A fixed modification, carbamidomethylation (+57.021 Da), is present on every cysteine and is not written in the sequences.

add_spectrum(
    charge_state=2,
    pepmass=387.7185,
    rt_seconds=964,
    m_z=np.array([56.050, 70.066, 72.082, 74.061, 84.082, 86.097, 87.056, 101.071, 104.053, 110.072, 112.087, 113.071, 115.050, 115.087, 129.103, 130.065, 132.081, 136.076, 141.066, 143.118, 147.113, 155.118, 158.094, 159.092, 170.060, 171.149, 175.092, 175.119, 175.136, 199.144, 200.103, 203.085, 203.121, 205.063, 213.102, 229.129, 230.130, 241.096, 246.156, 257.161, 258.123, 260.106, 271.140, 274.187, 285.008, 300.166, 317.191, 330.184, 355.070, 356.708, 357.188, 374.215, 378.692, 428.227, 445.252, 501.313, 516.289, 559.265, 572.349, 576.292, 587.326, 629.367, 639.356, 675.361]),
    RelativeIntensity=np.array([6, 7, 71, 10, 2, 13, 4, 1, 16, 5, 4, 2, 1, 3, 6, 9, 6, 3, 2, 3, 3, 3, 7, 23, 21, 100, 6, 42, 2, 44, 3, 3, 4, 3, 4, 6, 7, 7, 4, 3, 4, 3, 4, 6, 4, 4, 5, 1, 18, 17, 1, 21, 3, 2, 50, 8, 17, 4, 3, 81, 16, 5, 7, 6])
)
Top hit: VVMAGAAR
P(correct): 0.99
Modified residues: none | Chemical formula: C32H59N11O9S | Calculated monoisotopic mass: 773.4218 Da | Matched intensity: 64% | Bonds covered: 7 of 7 | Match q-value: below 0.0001 | Taxon: Frankia alni | Neutral mass: 773.422 Da | Stretches of unproven order: none
Assignments: 175.119: y1 +R, 246.156: y2 +A, 317.191: y3 +A, 374.215: y4 +G, 445.252: y5 +A, 576.292: y6 +M, 675.361: y7 +V, 199.144: b2 +VV, 330.184: b3 +M, 158.094: y1-NH3, 229.129: y2-NH3, 300.166: y3-NH3, 357.188: y4-NH3, 428.227: y5-NH3, 559.265: y6-NH3, 171.149: a2, 200.103: internal AGA, 203.085: internal MA, 260.106: internal MAG, 271.140: internal AGAA, 72.082: imm(V), 104.053: imm(M), 112.087: imm(R-NH3)

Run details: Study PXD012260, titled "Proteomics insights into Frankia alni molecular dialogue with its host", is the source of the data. The sample derives from Frankia alni ACN14a. Sample conditions: strain: ACN14a. Digested with trypsin. Mass spectrometer used: Q Exactive.